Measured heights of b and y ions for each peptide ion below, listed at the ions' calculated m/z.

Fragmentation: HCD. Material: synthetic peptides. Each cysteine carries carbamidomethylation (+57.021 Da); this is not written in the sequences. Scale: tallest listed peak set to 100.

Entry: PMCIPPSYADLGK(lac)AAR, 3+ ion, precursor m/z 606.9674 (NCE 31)
m/z 175.119 intensiteit 100 "y1" / m/z 574.331 intensiteit 69 "y5" / m/z 246.156 intensiteit 56 "y2" / m/z 873.479 intensiteit 41 "y8"
m/z 659.344 intensiteit 37 "y12++" / m/z 751.855 intensiteit 35 "b13++" / m/z 317.193 intensiteit 29 "y3" / m/z 687.415 intensiteit 20 "y6"
m/z 1123.574 intensiteit 16 "y10" / m/z 802.442 intensiteit 14 "y7" / m/z 1036.542 intensiteit 7 "y9" / m/z 517.309 intensiteit 6 "y4"
m/z 502.215 intensiteit 2 "b4"

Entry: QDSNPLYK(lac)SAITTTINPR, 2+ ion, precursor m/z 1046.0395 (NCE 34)
m/z 1073.595 intensiteit 100 "y10" / m/z 1273.711 intensiteit 76 "y11" / m/z 1436.774 intensiteit 50 "y12" / m/z 802.442 intensiteit 47 "y7"
m/z 1646.911 intensiteit 33 "y14" / m/z 986.563 intensiteit 33 "y9" / m/z 915.526 intensiteit 29 "y8" / m/z 272.172 intensiteit 24 "y2"
m/z 386.215 intensiteit 15 "y3" / m/z 701.394 intensiteit 14 "y6" / m/z 175.119 intensiteit 11 "y1" / m/z 244.093 intensiteit 11 "b2"
m/z 600.346 intensiteit 11 "y5" / m/z 1549.858 intensiteit 10 "y13" / m/z 445.168 intensiteit 10 "b4" / m/z 331.125 intensiteit 6 "b3"
m/z 499.299 intensiteit 5 "y4" / m/z 655.305 intensiteit 4 "b6" / m/z 542.221 intensiteit 4 "b5" / m/z 818.368 intensiteit 3 "b7"
m/z 823.959 intensiteit 2 "y14++" / m/z 1018.484 intensiteit 2 "b8" / m/z 1760.954 intensiteit 2 "y15"

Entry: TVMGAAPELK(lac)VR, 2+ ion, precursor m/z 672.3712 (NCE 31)
m/z 813.483 intensiteit 100 "y6" / m/z 201.123 intensiteit 71 "b2" / m/z 1012.579 intensiteit 40 "y9" / m/z 175.119 intensiteit 39 "y1"
m/z 407.245 intensiteit 35 "y6++" / m/z 1143.619 intensiteit 35 "y10" / m/z 884.520 intensiteit 25 "y7" / m/z 460.222 intensiteit 17 "b5"
m/z 955.557 intensiteit 12 "y8" / m/z 716.430 intensiteit 5 "y5" / m/z 585.315 intensiteit 5 "b11++" / m/z 274.187 intensiteit 4 "y2"
m/z 572.313 intensiteit 3 "y10++" / m/z 474.303 intensiteit 2 "y3" / m/z 531.260 intensiteit 2 "b6"

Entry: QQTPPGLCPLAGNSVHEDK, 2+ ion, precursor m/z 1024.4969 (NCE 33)
m/z 845.914 intensiteit 100 "y16++" / m/z 1166.580 intensiteit 45 "y11" / m/z 528.241 intensiteit 30 "y4" / m/z 1326.611 intensiteit 22 "y12"
m/z 1690.822 intensiteit 21 "y16" / m/z 885.406 intensiteit 21 "y8" / m/z 1593.769 intensiteit 20 "y15" / m/z 797.388 intensiteit 19 "y15++"
m/z 956.443 intensiteit 18 "y9" / m/z 257.124 intensiteit 14 "b2" / m/z 960.468 intensiteit 12 "y18++" / m/z 1496.716 intensiteit 12 "y14"
m/z 1163.588 intensiteit 11 "b11" / m/z 358.172 intensiteit 9 "b3" / m/z 391.182 intensiteit 8 "y3" / m/z 714.342 intensiteit 5 "y6"
m/z 262.140 intensiteit 5 "y2" / m/z 627.310 intensiteit 5 "y5" / m/z 896.438 intensiteit 4 "y17++" / m/z 147.113 intensiteit 4 "y1"
m/z 951.444 intensiteit 4 "b18++"

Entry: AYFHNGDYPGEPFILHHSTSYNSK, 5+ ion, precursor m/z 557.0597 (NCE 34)
m/z 765.889 intensiteit 100 "y13++" / m/z 587.286 intensiteit 81 "y10++" / m/z 147.113 intensiteit 77 "y1" / m/z 968.390 intensiteit 59 "b8"
m/z 923.422 intensiteit 57 "y8" / m/z 805.326 intensiteit 53 "b7" / m/z 786.363 intensiteit 50 "y7" / m/z 643.828 intensiteit 40 "y11++"
m/z 1060.481 intensiteit 35 "y9" / m/z 510.928 intensiteit 32 "y13+++" / m/z 717.362 intensiteit 31 "y12++" / m/z 530.744 intensiteit 30 "y9++"
m/z 234.145 intensiteit 29 "y2" / m/z 598.283 intensiteit 24 "y5" / m/z 235.108 intensiteit 23 "b2" / m/z 699.331 intensiteit 23 "y6"
m/z 462.215 intensiteit 22 "y8++" / m/z 256.129 intensiteit 20 "y4++" / m/z 1173.565 intensiteit 18 "y10" / m/z 348.188 intensiteit 17 "y3"
m/z 484.698 intensiteit 13 "b8++" / m/z 907.447 intensiteit 13 "y16++" / m/z 382.176 intensiteit 11 "b3" / m/z 858.921 intensiteit 11 "y15++"

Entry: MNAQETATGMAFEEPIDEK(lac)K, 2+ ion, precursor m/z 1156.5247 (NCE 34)
m/z 801.435 intensiteit 100 "y6" / m/z 317.128 intensiteit 31 "b3" / m/z 347.229 intensiteit 30 "y2" / m/z 591.298 intensiteit 28 "y4"
m/z 246.091 intensiteit 27 "b2" / m/z 1206.589 intensiteit 23 "y9" / m/z 1277.626 intensiteit 21 "y10" / m/z 1465.688 intensiteit 20 "y12"
m/z 930.478 intensiteit 17 "y7" / m/z 1059.520 intensiteit 15 "y8" / m/z 476.271 intensiteit 14 "y3" / m/z 445.186 intensiteit 14 "b4"
m/z 1566.736 intensiteit 13 "y13" / m/z 1637.773 intensiteit 11 "y14" / m/z 574.229 intensiteit 8 "b5" / m/z 1738.820 intensiteit 7 "y15"
m/z 1408.667 intensiteit 7 "y11" / m/z 147.113 intensiteit 5 "y1" / m/z 704.383 intensiteit 3 "y5" / m/z 1035.423 intensiteit 3 "b10"
m/z 675.277 intensiteit 2 "b6"

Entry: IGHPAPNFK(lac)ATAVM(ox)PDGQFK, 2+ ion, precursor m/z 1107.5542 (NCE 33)
m/z 308.172 intensiteit 100 "b3" / m/z 691.341 intensiteit 60 "y6" / m/z 476.262 intensiteit 51 "b5" / m/z 479.261 intensiteit 46 "y4"
m/z 294.181 intensiteit 22 "y2" / m/z 1376.732 intensiteit 17 "b13" / m/z 1277.664 intensiteit 17 "b12" / m/z 405.224 intensiteit 15 "b4"
m/z 1738.847 intensiteit 12 "y15" / m/z 1180.567 intensiteit 11 "y11" / m/z 1206.627 intensiteit 10 "b11" / m/z 147.113 intensiteit 9 "y1"
m/z 1105.579 intensiteit 8 "b10" / m/z 687.357 intensiteit 8 "b7"

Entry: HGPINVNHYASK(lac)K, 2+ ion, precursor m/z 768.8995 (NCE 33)
m/z 195.088 intensiteit 100 "b2" / m/z 919.463 intensiteit 61 "y7" / m/z 700.370 intensiteit 40 "y12++" / m/z 1342.711 intensiteit 39 "y11"
m/z 505.298 intensiteit 38 "y4" / m/z 147.113 intensiteit 37 "y1" / m/z 1399.733 intensiteit 37 "y12" / m/z 805.420 intensiteit 36 "y6"
m/z 434.261 intensiteit 31 "y3"

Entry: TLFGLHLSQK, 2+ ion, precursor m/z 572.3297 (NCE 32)
m/z 147.113 intensiteit 100 "y1" / m/z 929.520 intensiteit 86 "y8" / m/z 465.264 intensiteit 70 "y8++" / m/z 215.139 intensiteit 70 "b2"
m/z 782.452 intensiteit 60 "y7" / m/z 782.456 intensiteit 60 "b7" / m/z 612.346 intensiteit 27 "y5" / m/z 475.287 intensiteit 25 "y4"
m/z 521.806 intensiteit 19 "y9++" / m/z 362.203 intensiteit 18 "y3" / m/z 362.207 intensiteit 18 "b3" / m/z 275.171 intensiteit 12 "y2"
m/z 419.229 intensiteit 11 "b4" / m/z 669.372 intensiteit 5 "b6" / m/z 725.430 intensiteit 4 "y6" / m/z 391.730 intensiteit 2 "y7++"
m/z 391.732 intensiteit 2 "b7++" / m/z 997.547 intensiteit 2 "b9" / m/z 1042.604 intensiteit 1 "y9" / m/z 306.677 intensiteit 1 "y5++"
m/z 532.313 intensiteit 1 "b5"

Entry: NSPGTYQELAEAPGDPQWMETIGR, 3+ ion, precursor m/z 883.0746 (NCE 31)
m/z 1117.546 intensiteit 100 "y9" / m/z 693.827 intensiteit 95 "y12++" / m/z 892.435 intensiteit 61 "y7" / m/z 706.355 intensiteit 55 "y6"
m/z 1386.647 intensiteit 50 "y12" / m/z 559.277 intensiteit 48 "y9++" / m/z 446.272 intensiteit 31 "y4" / m/z 575.315 intensiteit 29 "y5"
m/z 232.140 intensiteit 29 "y2" / m/z 202.082 intensiteit 27 "b2" / m/z 877.369 intensiteit 20 "b8" / m/z 1289.594 intensiteit 20 "y11"
m/z 729.346 intensiteit 19 "y13++" / m/z 990.453 intensiteit 17 "b9" / m/z 175.119 intensiteit 15 "y1" / m/z 1061.490 intensiteit 12 "b10"
m/z 345.224 intensiteit 12 "y3" / m/z 1190.532 intensiteit 11 "b11" / m/z 1261.570 intensiteit 11 "b12" / m/z 1020.493 intensiteit 10 "y8"
m/z 457.204 intensiteit 7 "b5" / m/z 748.326 intensiteit 6 "b7" / m/z 620.267 intensiteit 6 "b6" / m/z 1457.684 intensiteit 6 "y13"
m/z 1232.573 intensiteit 5 "y10" / m/z 353.681 intensiteit 3 "y6++" / m/z 356.156 intensiteit 2 "b4" / m/z 1146.534 intensiteit 2 "y20++"
m/z 510.750 intensiteit 2 "y8++" / m/z 299.135 intensiteit 2 "b3" / m/z 1586.727 intensiteit 2 "y14" / m/z 446.721 intensiteit 1 "y7++"
m/z 1223.571 intensiteit 1 "y22++" / m/z 1014.478 intensiteit 1 "y18++" / m/z 1530.671 intensiteit 1 "b15" / m/z 1657.764 intensiteit 1 "y15"
m/z 616.790 intensiteit 1 "y10++"